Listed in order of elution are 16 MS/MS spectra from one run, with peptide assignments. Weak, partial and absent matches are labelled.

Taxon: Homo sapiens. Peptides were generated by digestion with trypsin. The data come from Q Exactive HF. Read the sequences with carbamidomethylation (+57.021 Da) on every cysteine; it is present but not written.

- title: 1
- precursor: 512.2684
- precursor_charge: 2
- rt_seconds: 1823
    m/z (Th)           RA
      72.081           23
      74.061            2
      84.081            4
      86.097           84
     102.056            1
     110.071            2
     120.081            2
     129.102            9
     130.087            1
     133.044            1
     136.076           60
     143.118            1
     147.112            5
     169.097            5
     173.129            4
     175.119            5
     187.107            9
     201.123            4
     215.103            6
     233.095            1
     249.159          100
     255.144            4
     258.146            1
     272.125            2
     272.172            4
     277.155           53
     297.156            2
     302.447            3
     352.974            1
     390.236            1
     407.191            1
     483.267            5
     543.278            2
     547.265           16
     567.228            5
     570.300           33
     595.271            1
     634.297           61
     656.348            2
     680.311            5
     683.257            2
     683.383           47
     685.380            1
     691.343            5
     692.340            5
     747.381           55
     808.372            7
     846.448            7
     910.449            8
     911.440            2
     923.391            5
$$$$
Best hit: IYISGM(+15.99)APR (0.99)
Calculated monoisotopic mass: 1022.5219 Da
Bond coverage: 6 of 8
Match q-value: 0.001
Assigned peaks: y1 at 175.119, y2 at 272.172, y5 at 547.265, y6 at 634.297, y7 at 747.381, y8 at 910.449, b2 at 277.155, b3 at 390.236, y2-17 at 255.144, y5-64 at 483.267, y6-64 at 570.300, y7-64 at 683.383, y8-64 at 846.448, a2 at 249.159, internal-AP at 169.097, internal-IS-28 at 173.129, internal-IS at 201.123, internal-ISG at 258.146, immonium L/I at 86.097, immonium Y at 136.076

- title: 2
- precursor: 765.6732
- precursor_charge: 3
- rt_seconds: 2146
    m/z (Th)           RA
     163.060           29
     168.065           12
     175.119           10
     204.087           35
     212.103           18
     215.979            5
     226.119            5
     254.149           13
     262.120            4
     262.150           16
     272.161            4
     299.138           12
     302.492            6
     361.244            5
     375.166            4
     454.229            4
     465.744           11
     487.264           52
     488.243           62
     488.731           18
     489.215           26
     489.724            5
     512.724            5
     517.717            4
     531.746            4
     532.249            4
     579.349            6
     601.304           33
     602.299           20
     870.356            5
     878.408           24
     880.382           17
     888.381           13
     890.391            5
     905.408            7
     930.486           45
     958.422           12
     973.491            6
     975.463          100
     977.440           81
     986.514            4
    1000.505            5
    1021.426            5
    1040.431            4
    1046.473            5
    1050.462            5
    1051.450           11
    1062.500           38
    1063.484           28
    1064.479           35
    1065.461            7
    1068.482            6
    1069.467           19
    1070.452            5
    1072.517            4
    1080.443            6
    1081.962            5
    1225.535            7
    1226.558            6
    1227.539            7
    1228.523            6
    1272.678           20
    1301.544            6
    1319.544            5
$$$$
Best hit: FNKNNEGTYYSPN(+0.98)YN(+0.98)PQSR (0.60); else FNKNNEGTYYSPN(+0.98)YNPQ(+0.98)SR (0.25)
Assigned peaks under the best match: y1 at 175.119, y2 at 262.150, y4 at 487.264, y5 at 602.299, y7 at 880.382, y8 at 977.440, y8^2 at 489.215, y9 at 1064.479, y10 at 1227.539, b2 at 262.120, b8 at 905.408, b9 at 1068.482, y9-18 at 1046.473, y18-18^2 at 1065.461, b8-17 at 888.381, b9-18 at 1050.462, b9-17 at 1051.450, b11-17 at 1301.544

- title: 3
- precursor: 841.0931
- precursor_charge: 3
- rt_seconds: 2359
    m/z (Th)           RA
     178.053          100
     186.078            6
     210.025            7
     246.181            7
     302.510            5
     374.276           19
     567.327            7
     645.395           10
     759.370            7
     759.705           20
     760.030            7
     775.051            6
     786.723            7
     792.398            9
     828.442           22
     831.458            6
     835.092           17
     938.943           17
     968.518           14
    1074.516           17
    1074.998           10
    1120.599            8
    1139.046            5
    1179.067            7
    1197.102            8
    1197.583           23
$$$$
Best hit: KAEEEHLGILGPQLHADVGDKVK with a calcium ion in place of two protons (+37.947 Da); the site is not settled (0.40)
Assigned peaks: y2 at 246.181, y3 at 374.276, y6 at 645.395, y8 at 831.458, y9 at 968.518, y22^2 at 1197.102, b17^2 at 938.943, b20^2 at 1074.516, precursor-18^3 at 835.092

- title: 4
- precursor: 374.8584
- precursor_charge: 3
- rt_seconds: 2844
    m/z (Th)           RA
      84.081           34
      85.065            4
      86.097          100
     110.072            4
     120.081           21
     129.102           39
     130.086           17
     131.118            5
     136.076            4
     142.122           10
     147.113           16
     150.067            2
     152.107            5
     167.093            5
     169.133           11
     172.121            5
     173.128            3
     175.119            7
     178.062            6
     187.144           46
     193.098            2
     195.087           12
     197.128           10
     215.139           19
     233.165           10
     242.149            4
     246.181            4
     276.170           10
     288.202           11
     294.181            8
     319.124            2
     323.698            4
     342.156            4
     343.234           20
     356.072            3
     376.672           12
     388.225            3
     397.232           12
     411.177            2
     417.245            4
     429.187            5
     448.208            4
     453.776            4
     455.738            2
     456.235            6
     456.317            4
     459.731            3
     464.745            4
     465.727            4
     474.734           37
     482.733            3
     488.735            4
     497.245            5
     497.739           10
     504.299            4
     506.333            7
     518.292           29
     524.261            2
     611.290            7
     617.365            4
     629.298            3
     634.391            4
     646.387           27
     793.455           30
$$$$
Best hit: no confident match

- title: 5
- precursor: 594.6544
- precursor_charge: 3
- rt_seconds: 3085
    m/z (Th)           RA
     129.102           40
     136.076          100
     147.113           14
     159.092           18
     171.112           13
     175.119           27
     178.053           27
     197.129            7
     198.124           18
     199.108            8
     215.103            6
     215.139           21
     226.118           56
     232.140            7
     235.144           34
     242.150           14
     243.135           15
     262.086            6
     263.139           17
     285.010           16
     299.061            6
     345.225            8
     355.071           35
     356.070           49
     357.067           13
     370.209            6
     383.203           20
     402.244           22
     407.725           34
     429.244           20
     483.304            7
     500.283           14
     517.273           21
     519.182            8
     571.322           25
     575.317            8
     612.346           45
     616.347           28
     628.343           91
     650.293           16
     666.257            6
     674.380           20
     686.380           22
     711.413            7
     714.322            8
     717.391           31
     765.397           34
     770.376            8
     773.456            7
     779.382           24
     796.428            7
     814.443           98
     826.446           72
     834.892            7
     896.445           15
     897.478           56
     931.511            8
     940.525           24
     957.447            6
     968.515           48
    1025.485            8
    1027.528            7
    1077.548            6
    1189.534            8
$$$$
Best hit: RLNVEVDAAPTVDLNR (0.99)
Calculated monoisotopic mass: 1780.9432 Da
Bond coverage: 11 of 15
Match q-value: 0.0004
Assigned peaks: y1 at 175.119, y3 at 402.244, y4 at 517.273, y5 at 616.347, y6 at 717.391, y7 at 814.443, y7^2 at 407.725, b4 at 483.304, b5 at 612.346, b6 at 711.413, b7 at 826.446, b8 at 897.478, b9 at 968.515, y7-18 at 796.428, a9 at 940.525

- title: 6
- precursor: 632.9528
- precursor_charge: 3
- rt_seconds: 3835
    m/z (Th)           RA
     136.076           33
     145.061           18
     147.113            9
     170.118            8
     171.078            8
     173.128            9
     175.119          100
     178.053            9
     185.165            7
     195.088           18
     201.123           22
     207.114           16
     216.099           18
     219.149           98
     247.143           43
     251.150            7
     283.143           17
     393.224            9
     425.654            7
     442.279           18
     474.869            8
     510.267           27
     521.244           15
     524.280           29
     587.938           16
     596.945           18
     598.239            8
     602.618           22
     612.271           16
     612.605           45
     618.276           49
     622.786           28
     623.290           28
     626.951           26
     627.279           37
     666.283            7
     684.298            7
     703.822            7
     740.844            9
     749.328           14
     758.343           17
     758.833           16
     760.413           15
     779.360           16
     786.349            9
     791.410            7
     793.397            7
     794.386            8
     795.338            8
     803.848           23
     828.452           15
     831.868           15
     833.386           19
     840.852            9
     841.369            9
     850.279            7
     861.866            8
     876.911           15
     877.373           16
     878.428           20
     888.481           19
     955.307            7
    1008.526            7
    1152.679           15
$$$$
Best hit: unassigned

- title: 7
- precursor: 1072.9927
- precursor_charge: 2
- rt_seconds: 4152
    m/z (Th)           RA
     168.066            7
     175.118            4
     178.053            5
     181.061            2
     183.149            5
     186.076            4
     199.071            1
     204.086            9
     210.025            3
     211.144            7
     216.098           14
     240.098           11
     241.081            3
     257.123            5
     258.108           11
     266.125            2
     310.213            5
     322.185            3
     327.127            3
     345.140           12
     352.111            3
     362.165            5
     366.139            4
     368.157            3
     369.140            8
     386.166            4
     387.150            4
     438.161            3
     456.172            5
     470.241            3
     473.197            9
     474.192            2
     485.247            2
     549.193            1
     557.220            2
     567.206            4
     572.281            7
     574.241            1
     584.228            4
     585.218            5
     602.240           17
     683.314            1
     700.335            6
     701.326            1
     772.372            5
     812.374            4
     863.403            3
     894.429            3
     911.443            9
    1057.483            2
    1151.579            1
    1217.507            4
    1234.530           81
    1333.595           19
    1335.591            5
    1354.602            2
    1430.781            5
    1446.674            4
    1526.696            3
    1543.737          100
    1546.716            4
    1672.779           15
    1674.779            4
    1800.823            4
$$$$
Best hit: SQQ(+0.98)QEPLVCPNYQSYFR (0.95)
Calculated monoisotopic mass: 2143.9633 Da
Bond coverage: 13 of 16
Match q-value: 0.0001
Assigned peaks: y1 at 175.118, y2 at 322.185, y3 at 485.247, y4 at 572.281, y5 at 700.335, y6 at 863.403, y9 at 1234.530, y10 at 1333.595, y11 at 1446.674, y12 at 1543.737, y12^2 at 772.372, y13 at 1672.779, y14 at 1800.823, b2 at 216.098, b3 at 345.140, b4 at 473.197, b5 at 602.240, b7 at 812.374, b8 at 911.443, y5-17 at 683.314, y8-17 at 1057.483, y9-17 at 1217.507, y12-17 at 1526.696, b2-17 at 199.071, b3-18 at 327.127, b4-17 at 456.172, b5-18 at 584.228, b5-17 at 585.218, b8-17 at 894.429, a5 at 574.241, internal-PL-28 at 183.149, internal-PL at 211.144, internal-QQ(+0.98) at 258.108, internal-PLV at 310.213, internal-Q(+0.98)QE-18 at 369.140, internal-QQ(+0.98)Q at 386.166, internal-Q(+0.98)QE at 387.150, internal-PLVC at 470.241

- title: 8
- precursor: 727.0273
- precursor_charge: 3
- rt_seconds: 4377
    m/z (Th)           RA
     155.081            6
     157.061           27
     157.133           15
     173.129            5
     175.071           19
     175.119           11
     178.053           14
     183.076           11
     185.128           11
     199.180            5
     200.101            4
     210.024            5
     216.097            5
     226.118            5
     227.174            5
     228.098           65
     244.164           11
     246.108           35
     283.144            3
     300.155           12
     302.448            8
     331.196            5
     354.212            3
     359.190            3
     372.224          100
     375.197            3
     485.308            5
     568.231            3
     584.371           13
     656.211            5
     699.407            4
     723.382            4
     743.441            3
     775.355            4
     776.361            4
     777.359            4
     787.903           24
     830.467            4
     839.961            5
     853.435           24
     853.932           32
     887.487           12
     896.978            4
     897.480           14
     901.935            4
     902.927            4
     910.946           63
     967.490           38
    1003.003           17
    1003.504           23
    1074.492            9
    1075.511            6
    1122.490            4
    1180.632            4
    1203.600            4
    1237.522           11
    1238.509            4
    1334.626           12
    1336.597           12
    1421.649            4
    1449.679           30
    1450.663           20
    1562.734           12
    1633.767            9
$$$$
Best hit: SSALDMENFRTEVN(+0.98)VLPGAK (0.95)
Calculated monoisotopic mass: 2178.0627 Da
Bond coverage: 10 of 19
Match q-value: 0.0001
Assigned peaks: y4 at 372.224, y5 at 485.308, y6 at 584.371, y7 at 699.407, y13^2 at 723.382, y14^2 at 787.903, y15^2 at 853.435, y16^2 at 910.946, y17^2 at 967.490, y18^2 at 1003.003, b2 at 175.071, b3 at 246.108, b4 at 359.190, y4-18 at 354.212, y16-18^2 at 901.935, b2-18 at 157.061, b3-18 at 228.098, a4 at 331.196, internal-PG at 155.081, internal-AL-28 at 157.133, internal-AL at 185.128, internal-PGA at 226.118, internal-ALD at 300.155, y15^2+i at 853.932, y18^2+i at 1003.504

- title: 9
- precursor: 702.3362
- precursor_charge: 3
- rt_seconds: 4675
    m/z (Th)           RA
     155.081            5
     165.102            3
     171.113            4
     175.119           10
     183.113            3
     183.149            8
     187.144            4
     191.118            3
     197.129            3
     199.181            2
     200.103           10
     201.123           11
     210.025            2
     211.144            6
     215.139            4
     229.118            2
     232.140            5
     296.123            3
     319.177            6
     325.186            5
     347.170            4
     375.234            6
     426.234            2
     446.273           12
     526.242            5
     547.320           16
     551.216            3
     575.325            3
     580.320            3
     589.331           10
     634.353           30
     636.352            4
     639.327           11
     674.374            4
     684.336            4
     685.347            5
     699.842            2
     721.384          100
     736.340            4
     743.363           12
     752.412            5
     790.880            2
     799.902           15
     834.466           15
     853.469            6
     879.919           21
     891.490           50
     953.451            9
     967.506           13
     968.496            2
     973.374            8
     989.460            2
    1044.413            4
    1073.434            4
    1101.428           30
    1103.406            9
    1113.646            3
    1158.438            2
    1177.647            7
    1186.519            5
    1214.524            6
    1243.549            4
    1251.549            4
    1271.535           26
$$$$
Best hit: AGAFCLSEDAGLGISSTASLR with a sodium ion in place of a proton (+21.982 Da); the site is not settled (0.90)
Assigned peaks: y1 at 175.119, y3 at 375.234, y4 at 446.273, y5 at 547.320, y6 at 634.353, y7 at 721.384, y8 at 834.466, y9 at 891.490, y14^2 at 699.842, y15^2 at 743.363, y16^2 at 799.902, y17^2 at 879.919, y18^2 at 953.451, b3 at 200.103, b4 at 347.170, b9 at 973.374, b10 at 1044.413, b11 at 1101.428, b12 at 1214.524, b13 at 1271.535, a4 at 319.177, a11 at 1073.434, a12 at 1186.519, internal-GL at 171.113, internal-LS-18 at 183.113, internal-LS at 201.123

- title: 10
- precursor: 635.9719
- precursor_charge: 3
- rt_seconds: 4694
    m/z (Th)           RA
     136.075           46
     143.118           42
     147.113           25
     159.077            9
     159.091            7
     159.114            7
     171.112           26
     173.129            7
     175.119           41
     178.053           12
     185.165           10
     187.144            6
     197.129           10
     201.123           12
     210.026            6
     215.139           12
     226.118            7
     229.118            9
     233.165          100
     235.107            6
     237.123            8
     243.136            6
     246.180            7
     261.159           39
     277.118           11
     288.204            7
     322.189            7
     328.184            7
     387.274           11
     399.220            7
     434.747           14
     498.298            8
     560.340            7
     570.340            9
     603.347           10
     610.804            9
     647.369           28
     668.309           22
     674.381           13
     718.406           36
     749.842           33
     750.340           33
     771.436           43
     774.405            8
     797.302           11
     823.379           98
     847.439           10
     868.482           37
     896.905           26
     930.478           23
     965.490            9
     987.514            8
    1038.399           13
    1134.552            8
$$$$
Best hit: IFFYDSENPPASEVLR with a sodium ion in place of a proton (+21.982 Da) (unlocalised) (0.90)
Assigned peaks: y1 at 175.119, y2 at 288.204, y3 at 387.274, y5 at 603.347, y6 at 674.381, y7 at 771.436, y8 at 868.482, y8^2 at 434.747, y11^2 at 610.804, y12^2 at 668.309, y13^2 at 749.842, y14^2 at 823.379, y15^2 at 896.905, b2 at 261.159, y4-18 at 498.298, y9-17 at 965.490, a2 at 233.165, internal-AS at 159.077, internal-EV-28 at 201.123, internal-EV at 229.118, immonium Y at 136.075, y13^2+i at 750.340

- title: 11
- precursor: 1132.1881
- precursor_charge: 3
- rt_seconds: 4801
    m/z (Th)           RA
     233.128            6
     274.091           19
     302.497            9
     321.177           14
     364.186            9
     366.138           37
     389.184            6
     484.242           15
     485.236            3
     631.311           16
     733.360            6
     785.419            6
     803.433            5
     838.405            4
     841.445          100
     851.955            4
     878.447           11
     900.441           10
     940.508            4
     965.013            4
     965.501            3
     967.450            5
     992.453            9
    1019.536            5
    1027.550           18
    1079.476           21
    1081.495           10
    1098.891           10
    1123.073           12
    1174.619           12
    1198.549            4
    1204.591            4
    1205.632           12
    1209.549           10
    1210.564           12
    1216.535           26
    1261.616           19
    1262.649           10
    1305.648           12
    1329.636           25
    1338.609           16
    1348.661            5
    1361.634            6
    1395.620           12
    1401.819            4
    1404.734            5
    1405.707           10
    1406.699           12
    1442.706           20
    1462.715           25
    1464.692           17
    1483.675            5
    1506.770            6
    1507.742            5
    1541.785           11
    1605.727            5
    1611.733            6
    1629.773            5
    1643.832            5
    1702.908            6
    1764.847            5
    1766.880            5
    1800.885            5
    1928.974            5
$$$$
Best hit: DLTSLGHNENQQ(+0.98)GSFSSQGGSSFSVPIFYSSK with an M+1 precursor (0.90)
Calculated monoisotopic mass: 3392.5433 Da
Bond coverage: 16 of 31
Assigned peaks: y3 at 321.177, y4 at 484.242, y5 at 631.311, y7 at 841.445, y8 at 940.508, y9 at 1027.550, y10 at 1174.619, y13 at 1405.707, y14 at 1462.715, y17 at 1764.847, b8 at 838.405, b9 at 967.450, b10 at 1081.495, b11 at 1209.549, b12 at 1338.609, b13 at 1395.620, y6-17^2 at 364.186, y13+i at 1406.699

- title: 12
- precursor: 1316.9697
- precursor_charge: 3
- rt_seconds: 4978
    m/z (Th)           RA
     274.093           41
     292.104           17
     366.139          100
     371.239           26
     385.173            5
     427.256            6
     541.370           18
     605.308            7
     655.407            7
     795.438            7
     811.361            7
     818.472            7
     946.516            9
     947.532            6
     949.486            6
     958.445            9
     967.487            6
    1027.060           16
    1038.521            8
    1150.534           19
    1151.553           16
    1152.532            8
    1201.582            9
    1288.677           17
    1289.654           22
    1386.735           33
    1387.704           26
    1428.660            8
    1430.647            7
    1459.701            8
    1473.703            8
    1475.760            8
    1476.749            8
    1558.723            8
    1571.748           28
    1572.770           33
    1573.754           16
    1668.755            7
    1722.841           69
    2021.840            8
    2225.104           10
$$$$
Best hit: GGASEHITTLAYQELPTADLM(+15.99)QEWGDAVQ(+0.98)YNPAIIK with an M+1 precursor (0.65); else GGASEHITTLAYQ(+0.98)ELPTADLM(+15.99)QEWGDAVQ(+0.98)YNPAIIK (0.10); else GGASEHITTLAYQELPTADLM(+15.99)Q(+0.98)EWGDAVQ(+0.98)YNPAIIK (0.10)
Assigned peaks under the best match: y5 at 541.370, y6 at 655.407, y7 at 818.472, y8 at 947.532, y12 at 1289.654, y13 at 1475.760, b10 at 967.487, b11 at 1038.521, b12 at 1201.582, b15 at 1571.748, b10-18 at 949.486

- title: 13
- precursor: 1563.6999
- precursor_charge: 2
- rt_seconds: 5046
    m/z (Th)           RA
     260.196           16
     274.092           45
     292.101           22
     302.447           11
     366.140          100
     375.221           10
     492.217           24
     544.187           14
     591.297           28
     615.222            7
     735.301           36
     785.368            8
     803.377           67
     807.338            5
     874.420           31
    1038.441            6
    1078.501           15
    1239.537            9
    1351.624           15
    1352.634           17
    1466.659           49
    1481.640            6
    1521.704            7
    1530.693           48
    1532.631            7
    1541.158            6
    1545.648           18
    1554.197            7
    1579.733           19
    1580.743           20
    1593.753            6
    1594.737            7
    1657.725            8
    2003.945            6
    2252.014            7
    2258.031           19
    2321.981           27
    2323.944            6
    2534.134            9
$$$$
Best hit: YRGDQDATMSILDISM(+15.99)MTGFAPDTDDLK with an M+3 precursor (0.55); else YRGDQDATMSILDISMM(+15.99)TGFAPDTDDLK with an M+3 precursor (0.35)
Assigned peaks under the best match: y2 at 260.196, y3 at 375.221, y5 at 591.297, y7 at 803.377, y8 at 874.420, y10 at 1078.501, y15 at 1657.725, b4 at 492.217, b6 at 735.301, b9 at 1038.441, b12 at 1351.624, b13 at 1466.659, b14 at 1579.733, y7-18 at 785.368, internal-PDTDD at 544.187, b12+i at 1352.634, b14+i at 1580.743

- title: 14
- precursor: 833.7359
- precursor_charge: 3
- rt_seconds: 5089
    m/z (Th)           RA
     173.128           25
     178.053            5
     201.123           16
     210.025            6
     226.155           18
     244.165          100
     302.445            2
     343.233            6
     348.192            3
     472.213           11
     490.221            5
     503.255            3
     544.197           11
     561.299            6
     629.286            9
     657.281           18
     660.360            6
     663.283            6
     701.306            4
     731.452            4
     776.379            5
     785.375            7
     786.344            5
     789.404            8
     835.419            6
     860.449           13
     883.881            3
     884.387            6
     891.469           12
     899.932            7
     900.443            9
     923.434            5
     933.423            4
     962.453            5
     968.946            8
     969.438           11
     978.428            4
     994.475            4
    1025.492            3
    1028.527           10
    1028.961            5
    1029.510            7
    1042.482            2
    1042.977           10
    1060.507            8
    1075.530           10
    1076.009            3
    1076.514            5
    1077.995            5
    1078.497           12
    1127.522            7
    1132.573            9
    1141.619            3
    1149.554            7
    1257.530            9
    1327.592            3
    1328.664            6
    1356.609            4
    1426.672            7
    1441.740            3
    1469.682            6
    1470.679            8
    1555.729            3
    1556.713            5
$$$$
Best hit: SLFTDLEAENDVLHCVAFAVPK with an aluminium ion in place of three protons (+23.958 Da); the site is not settled (0.40)
Assigned peaks: y2 at 244.165, y3 at 343.233, y7 at 731.452, y8 at 891.469, y9 at 1028.527, y10 at 1141.619, y15^2 at 835.419, y16^2 at 899.932, b2 at 201.123, b3 at 348.192, b6 at 701.306, y2-18 at 226.155, a2 at 173.128

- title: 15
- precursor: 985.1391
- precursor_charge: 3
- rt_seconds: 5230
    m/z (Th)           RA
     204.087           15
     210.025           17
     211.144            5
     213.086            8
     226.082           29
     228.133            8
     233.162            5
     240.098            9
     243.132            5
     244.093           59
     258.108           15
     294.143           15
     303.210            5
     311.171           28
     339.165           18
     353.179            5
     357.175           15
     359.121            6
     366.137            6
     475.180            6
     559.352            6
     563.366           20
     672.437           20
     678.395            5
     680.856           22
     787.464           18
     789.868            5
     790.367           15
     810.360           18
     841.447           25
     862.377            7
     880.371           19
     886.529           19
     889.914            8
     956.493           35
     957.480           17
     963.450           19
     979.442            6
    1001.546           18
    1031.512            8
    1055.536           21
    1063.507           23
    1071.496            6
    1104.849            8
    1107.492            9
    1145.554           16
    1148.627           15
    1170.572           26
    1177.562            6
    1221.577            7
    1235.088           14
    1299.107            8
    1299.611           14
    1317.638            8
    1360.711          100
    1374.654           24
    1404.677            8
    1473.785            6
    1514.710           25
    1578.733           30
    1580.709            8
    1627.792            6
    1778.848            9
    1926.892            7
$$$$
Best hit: ENIQDN(+0.98)ISLFSLGM(+15.99)GFDVDYDFLKR (0.95)
Calculated monoisotopic mass: 2952.3851 Da
Bond coverage: 17 of 24
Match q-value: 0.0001
Assigned peaks: y2 at 303.210, y4 at 563.366, y5 at 678.395, y6 at 841.447, y7 at 956.493, y8 at 1055.536, y9 at 1170.572, y10 at 1317.638, y11 at 1374.654, y13 at 1578.733, y13^2 at 789.868, y15 at 1778.848, y15^2 at 889.914, y16^2 at 963.450, y18^2 at 1063.507, y20^2 at 1177.562, y21^2 at 1235.088, y22^2 at 1299.107, b2 at 244.093, b3 at 357.175, y10-18 at 1299.611, y13-64 at 1514.710, y14-64 at 1627.792, y18-64^2 at 1031.512, b2-18 at 226.082, b3-18 at 339.165, b7-18 at 810.360, precursor-17^3 at 979.442, internal-NI at 228.133

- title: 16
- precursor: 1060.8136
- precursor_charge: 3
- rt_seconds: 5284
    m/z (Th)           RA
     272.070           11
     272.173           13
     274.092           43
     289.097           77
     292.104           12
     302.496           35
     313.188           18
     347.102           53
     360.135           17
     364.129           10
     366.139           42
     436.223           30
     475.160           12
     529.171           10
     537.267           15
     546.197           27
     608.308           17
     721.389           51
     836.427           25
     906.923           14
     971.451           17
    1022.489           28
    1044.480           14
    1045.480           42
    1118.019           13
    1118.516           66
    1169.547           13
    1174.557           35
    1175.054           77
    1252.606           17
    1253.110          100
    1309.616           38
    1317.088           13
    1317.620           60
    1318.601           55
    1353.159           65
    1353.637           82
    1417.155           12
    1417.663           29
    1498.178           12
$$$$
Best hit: GECQAEGVLFFQ(+0.98)GDREWFWDLATGTMK with an M+1 precursor (0.90)
Calculated monoisotopic mass: 3178.4165 Da
Bond coverage: 15 of 26
Assigned peaks: y4 at 436.223, y5 at 537.267, y6 at 608.308, y7 at 721.389, y8 at 836.427, y9 at 1022.489, y10 at 1169.547, y15^2 at 906.923, y16^2 at 971.451, y18^2 at 1118.516, y19^2 at 1175.054, y21^2 at 1253.110, y22^2 at 1317.620, y23^2 at 1353.159, y24^2 at 1417.155, b3 at 347.102, b4 at 475.160, b5 at 546.197, b5-17 at 529.171, internal-CQ at 289.097, internal-CQA at 360.135, y24^2+i at 1417.663